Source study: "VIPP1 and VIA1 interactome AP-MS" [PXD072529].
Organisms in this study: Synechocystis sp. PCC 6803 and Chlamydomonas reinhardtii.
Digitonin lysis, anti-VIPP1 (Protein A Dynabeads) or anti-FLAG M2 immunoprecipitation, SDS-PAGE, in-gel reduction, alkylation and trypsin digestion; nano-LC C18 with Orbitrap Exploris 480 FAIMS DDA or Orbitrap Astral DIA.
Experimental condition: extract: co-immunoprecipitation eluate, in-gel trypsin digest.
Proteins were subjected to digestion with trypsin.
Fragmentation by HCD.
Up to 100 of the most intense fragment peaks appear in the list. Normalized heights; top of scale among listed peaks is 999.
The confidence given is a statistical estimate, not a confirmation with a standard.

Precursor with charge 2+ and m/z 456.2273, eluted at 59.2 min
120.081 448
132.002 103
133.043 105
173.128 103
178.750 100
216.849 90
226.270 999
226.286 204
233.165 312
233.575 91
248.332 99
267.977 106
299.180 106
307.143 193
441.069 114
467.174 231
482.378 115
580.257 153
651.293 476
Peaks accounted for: 307.143 y2 +C(cam)K; 467.174 y3 +C(cam); 580.257 y4 +L; 651.293 y5 +A; 233.165 a2; 120.081 immonium F; 133.043 immonium C(cam)
Interpretation: LFALC(cam)C(cam)K (prob. 0.99)
Modifications: carbamidomethylation on C5 and carbamidomethylation on C6; Theoretical neutral mass: 910.4405 Da; Error: -0.5 ppm; Intensity explained: 46%; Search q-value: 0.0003; Protein's organism: Chlamydomonas reinhardtii; Neutral mass: 910.440 Da; Residues the ladder does not order: L1-F2, C6-K7